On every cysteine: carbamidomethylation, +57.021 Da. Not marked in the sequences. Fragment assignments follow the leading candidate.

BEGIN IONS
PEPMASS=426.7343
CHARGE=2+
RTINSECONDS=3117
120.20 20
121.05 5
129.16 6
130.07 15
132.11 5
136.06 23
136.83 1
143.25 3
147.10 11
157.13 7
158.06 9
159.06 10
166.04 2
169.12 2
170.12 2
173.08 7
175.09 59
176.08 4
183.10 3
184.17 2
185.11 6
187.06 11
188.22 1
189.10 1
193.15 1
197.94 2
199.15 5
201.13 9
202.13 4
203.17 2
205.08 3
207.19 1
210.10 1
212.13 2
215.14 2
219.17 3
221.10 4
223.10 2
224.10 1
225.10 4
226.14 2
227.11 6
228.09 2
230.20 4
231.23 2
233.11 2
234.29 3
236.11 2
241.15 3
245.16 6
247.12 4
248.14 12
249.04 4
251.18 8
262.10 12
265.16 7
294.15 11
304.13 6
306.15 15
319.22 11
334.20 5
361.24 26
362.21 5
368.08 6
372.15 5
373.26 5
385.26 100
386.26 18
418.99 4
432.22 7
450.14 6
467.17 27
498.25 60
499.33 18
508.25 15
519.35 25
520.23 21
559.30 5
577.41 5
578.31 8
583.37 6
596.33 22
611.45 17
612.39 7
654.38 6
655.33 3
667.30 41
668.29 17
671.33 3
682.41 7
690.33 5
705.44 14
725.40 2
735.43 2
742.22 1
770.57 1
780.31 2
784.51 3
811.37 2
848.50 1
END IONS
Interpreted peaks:
| m/z | ion |
|---|---|
| 129.16 | y1-H2O+ |
| 130.07 | y1-NH3+ |
| 147.10 | y1+ |
| 159.06 | imm. W |
| 230.20 | y2-H2O+ |
| 248.14 | y2+ |
| 306.15 | a2+ |
| 319.22 | y3+ |
| 334.20 | b2+ |
| 432.22 | y4+ |
| 519.35 | y5+ |
| 705.44 | y6+ |
Interpretation: FWSLATK
Estimated confidence: probable, 90%
Modifications: none
Chemical formula: C42H61N9O10
Theoretical neutral mass: 851.4541 Da
Bond coverage: 6 of 6
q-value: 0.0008
Protein: DUF4007 domain-containing protein (MSMEG_1243, A0QRU6)

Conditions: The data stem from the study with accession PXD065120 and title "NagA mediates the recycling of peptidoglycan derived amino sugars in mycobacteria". Biological source: Mycolicibacterium smegmatis. Conditions of this sample: material: whole cells; medium: Middlebrook 7H9; time: mid-exponential phase (OD600 0.8); genotype: wild type. Protein cleavage by trypsin. Spectrometer: Orbitrap Fusion. Expect fragment mass errors of up to 0.5 m/z.